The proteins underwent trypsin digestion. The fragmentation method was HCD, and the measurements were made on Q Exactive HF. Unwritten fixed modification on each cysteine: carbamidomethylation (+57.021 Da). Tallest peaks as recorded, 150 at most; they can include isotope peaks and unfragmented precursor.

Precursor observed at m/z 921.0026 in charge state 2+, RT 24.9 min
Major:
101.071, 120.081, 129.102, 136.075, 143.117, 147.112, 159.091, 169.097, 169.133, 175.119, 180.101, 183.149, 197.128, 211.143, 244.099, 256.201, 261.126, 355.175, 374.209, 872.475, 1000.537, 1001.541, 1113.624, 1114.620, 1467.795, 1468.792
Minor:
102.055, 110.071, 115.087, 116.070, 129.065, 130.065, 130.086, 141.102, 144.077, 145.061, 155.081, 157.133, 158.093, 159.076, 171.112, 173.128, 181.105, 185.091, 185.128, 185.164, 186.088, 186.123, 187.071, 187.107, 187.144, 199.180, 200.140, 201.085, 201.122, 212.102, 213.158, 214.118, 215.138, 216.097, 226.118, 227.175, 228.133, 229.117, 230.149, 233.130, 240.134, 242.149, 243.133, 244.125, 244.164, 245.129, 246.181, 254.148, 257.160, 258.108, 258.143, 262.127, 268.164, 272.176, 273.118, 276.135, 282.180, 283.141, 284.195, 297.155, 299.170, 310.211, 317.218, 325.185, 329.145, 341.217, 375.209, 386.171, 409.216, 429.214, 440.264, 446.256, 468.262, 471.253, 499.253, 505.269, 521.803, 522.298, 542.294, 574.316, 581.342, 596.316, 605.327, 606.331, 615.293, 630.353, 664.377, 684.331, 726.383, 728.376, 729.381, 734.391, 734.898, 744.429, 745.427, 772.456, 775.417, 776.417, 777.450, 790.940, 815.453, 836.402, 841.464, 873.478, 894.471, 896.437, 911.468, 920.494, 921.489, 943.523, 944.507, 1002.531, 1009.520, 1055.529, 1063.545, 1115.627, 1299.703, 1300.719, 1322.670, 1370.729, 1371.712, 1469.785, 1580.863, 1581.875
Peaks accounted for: 147.112 y(1) +K | 246.181 y(2) +V | 317.218 y(3) +A | 446.256 y(4) +E | 574.316 y(5) +Q | 744.429 y(7) +GL | 815.453 y(8) +A | 872.475 y(9) +G | 943.523 y(10) +A | 1000.537 y(11) +G | 1113.624 y(12) +L | 1299.703 y(13) +W | 1370.729 y(14) +A | 1467.795 y(15) +P | 734.391 y(15)++ | 1580.863 y(16) +L | 790.940 y(16)++ | 261.126 b(2) +LM[+15.9949] | 374.209 b(3) +L | 471.253 b(4) +P | 542.294 b(5) +A | 728.376 b(6) +W | 841.464 b(7) +L | 129.102 y(1)-H2O | 130.086 y(1)-NH3 | 197.128 b(2)-CH4SO | 310.211 b(3)-CH4SO | 664.377 b(6)-CH4SO | 233.130 a(2) | 186.088 internal-GAG | 242.149 internal-LGA | 282.180 internal-LPA | 299.170 internal-GLQ | 329.145 internal-QEA | 355.175 internal-PAW | 429.214 internal-M[+15.9949]LPA | 596.316 internal-PAWLGA | 101.071 immonium Q | 102.055 immonium E | 159.091 immonium W | 262.127 b(2) isotope | 375.209 b(3) isotope | 729.381 b(6) isotope | 734.898 y(15)++ isotope | 745.427 y(7) isotope | 873.478 y(9) isotope | 1001.541 y(11) isotope | 1114.620 y(12) isotope | 1115.627 y(12) 2nd isotope | 1468.792 y(15) isotope | 1469.785 y(15) 2nd isotope | 1581.875 y(16) isotope
Leading candidate: LM[+15.9949]LPAWLGAGAGLQEAVK, secure
Modified residues: oxidation on M2 | Theoretical neutral mass: 1839.9917 Da | Precursor error: -0.6 ppm | Bonds covered: 15 of 17 | Precursor neutral mass: 1839.991 Da | Order not fixed by the main ion series: L1-M2, G12-L13